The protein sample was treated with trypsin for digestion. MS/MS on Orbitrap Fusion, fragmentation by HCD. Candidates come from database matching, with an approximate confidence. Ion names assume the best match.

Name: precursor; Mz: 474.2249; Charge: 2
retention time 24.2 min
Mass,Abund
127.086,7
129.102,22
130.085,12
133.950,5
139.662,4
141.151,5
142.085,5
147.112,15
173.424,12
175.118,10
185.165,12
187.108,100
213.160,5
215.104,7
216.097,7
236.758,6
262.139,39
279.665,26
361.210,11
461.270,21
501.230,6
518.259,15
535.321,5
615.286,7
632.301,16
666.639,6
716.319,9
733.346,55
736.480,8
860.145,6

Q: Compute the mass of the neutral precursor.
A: That works out to 946.435 Da: (m/z − 1.00728) × 2.

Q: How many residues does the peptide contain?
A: Its length is 8 residues.

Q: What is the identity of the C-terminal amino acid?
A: Lysine, written K.

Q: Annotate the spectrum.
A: 147.112 [y1], 518.259 [y4], 632.301 [y5], 733.346 [y6], 215.104 [b2], 129.102 [y1-H2O], 130.085 [y1-NH3], 501.230 [y4-NH3], 716.319 [y6-NH3], 187.108 [a2], 216.097 [TN internal]

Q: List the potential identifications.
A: DVTNNQEK, probability 98%

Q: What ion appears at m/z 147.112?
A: The ion y1 gives the peak at m/z 147.112; it corresponds to the last residue (K), charge 1+.